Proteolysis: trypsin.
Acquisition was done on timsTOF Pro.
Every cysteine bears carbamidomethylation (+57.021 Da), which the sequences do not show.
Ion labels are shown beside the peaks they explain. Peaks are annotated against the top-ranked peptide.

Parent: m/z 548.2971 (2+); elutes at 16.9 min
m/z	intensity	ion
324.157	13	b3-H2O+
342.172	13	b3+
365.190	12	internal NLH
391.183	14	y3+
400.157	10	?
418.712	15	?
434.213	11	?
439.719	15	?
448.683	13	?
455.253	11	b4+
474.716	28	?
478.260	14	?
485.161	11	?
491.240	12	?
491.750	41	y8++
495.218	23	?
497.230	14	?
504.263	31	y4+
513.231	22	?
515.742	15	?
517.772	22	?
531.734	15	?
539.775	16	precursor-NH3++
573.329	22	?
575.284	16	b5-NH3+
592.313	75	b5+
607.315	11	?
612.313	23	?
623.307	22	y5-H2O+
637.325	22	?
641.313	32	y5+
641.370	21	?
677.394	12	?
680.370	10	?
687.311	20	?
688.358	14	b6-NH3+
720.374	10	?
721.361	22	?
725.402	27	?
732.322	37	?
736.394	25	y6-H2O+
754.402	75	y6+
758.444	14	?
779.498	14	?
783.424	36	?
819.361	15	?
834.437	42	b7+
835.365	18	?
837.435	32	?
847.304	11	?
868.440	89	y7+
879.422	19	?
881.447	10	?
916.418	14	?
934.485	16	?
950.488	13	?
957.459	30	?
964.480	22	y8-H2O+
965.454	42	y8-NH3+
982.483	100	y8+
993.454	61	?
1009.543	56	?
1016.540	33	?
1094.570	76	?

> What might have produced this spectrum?
INNLHLEDK
ID confidence: 0.99

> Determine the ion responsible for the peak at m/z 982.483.
You are looking at y8+ at m/z 982.483, which corresponds to the last 8 residues (NNLHLEDK), charge 1+.